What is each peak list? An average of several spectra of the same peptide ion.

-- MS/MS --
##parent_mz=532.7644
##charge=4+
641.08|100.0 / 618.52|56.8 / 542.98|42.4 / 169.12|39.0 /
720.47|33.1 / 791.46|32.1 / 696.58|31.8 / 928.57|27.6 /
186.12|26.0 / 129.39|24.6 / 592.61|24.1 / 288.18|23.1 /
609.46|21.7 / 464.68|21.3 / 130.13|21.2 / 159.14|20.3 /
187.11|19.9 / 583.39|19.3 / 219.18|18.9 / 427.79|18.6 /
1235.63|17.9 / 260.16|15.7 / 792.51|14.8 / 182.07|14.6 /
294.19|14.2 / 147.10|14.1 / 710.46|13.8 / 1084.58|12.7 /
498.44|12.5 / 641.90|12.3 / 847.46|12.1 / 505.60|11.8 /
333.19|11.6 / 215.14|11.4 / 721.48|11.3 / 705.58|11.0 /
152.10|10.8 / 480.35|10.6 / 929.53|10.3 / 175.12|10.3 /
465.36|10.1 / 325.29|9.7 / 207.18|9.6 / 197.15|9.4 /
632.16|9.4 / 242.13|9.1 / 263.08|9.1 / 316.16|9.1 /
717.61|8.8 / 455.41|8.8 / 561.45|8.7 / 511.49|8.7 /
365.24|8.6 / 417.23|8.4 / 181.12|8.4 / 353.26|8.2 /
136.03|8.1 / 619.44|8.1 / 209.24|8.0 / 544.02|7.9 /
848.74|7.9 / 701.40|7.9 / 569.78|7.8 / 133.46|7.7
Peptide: GQFVTWEPVGVHAHSSSFR
Confidence: very strong
Mods: none
Order not fixed by the main ion series: G1-Q2, V4-W6, G10-V11, S15-F18
Fragment annotation:
* 175.12 = y1
* 583.39 = y5
* 720.47 = y6
* 791.46 = y7
* 928.57 = y8
* 1084.58 = y10
* 542.98 = y10 2+
* 592.61 = y11 2+
* 641.08 = y12 2+
* 427.79 = y12 3+
* 705.58 = y13 2+
* 186.12 = b2
* 333.19 = b3
* 169.12 = b2-NH3
* 701.40 = b6-H2O
* 159.14 = Imm-W
* 721.48 = y6 M+1
* 792.51 = y7 M+1
* 929.53 = y8 M+1

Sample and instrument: Taxon: Zea mays. Method used for fragmentation: HCD. Fragment masses are of low resolution, good to about 0.5 m/z.